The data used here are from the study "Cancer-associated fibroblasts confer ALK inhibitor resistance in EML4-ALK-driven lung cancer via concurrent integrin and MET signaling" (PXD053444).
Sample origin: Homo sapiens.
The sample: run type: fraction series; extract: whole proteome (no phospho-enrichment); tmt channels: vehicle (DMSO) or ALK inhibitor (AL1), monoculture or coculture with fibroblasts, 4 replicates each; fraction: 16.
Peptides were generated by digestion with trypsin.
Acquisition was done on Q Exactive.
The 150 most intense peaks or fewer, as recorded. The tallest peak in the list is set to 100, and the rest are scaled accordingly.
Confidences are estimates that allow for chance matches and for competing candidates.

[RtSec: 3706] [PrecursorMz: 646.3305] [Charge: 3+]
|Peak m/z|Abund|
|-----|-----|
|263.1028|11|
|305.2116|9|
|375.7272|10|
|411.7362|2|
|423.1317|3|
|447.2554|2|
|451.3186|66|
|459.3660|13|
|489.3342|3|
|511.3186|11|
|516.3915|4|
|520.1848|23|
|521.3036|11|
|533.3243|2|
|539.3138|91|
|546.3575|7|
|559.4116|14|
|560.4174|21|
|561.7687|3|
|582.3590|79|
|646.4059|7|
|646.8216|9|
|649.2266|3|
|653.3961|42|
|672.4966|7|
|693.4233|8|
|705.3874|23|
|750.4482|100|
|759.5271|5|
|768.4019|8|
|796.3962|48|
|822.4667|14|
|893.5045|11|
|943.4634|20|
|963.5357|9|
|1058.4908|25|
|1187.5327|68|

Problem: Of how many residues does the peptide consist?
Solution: Residue count: 11.

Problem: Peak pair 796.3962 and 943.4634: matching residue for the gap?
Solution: Delta = 147.0672; match: phenylalanine (F) (residue mass 147.0684).

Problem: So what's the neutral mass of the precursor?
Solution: It is 1935.970 Da, since (m/z − 1.00728) × 3 gives that value.

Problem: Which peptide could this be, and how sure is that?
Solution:
* (tmtpro)-SFPC(cam)FDEPAMK(tmtpro) (confidence 0.99)

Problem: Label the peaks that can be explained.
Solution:
263.1028 → internal FD
305.2116 → whole tag
375.7272 → y4 2+
423.1317 → internal C(cam)FD
451.3186 → y1
511.3186 → a2
520.1848 → internal PC(cam)FD
521.3036 → b2-H2O
539.3138 → b2
582.3590 → y2
649.2266 → internal PC(cam)FDE
653.3961 → y3
750.4482 → y4
768.4019 → a4
796.3962 → b4
943.4634 → b5
1058.4908 → b6
1187.5327 → b7

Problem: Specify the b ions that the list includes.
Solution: b2, b4, b5, b6 and b7.